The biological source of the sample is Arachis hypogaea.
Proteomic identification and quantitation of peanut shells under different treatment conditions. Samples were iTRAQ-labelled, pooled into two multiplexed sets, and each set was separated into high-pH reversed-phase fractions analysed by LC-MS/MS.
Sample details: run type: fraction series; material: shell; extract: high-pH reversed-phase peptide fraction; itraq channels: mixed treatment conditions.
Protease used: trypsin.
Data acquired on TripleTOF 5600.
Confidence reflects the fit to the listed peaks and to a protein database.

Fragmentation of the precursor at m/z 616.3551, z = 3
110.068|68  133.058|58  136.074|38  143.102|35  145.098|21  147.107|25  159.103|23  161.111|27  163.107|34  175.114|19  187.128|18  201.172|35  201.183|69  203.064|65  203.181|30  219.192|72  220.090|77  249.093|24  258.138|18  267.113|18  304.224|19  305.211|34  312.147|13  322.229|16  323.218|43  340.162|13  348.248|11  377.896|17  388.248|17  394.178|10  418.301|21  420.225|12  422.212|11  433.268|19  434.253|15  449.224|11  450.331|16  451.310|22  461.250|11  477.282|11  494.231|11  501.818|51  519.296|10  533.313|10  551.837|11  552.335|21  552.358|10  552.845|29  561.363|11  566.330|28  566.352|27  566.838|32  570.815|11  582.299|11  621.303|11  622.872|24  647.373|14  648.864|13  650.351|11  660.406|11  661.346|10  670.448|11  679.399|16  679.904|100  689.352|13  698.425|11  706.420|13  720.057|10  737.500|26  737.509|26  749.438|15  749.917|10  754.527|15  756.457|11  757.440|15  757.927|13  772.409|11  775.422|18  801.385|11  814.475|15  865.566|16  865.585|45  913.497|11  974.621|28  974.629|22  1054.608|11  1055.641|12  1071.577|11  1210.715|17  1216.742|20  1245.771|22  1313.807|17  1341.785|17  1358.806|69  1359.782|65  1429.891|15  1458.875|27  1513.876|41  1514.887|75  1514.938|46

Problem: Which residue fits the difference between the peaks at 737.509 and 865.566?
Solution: The gap comes to 128.057. The residue that fits is glutamine (Q), residue mass 128.059.

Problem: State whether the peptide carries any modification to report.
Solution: Affirmative: an iTRAQ 8-plex tag on the N-terminus and an iTRAQ 8-plex tag on K1.

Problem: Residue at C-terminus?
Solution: It is asparagine (N).

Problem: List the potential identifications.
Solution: [iTRAQ8plex]-K[iTRAQ8plex]QHEINVGISN [almost certain, 99%]

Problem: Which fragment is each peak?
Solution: 679.904 b6++, 220.090 y2, 1514.887 b8, 1358.806 b6, 110.068 imm H, 203.064 y2-NH3, 133.058 y1, 501.818 b3++, 305.211 cleaved tag, 566.330 b4++, 737.509 b1, 622.872 b5++, 974.629 a3, 1341.785 b6-NH3, 865.566 b2, 749.438 b8-NH3++, 814.475 b9++, 494.231 HEIN internal

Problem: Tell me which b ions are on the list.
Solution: b1, b2, b3, b4, b5, b6, b8 and b9.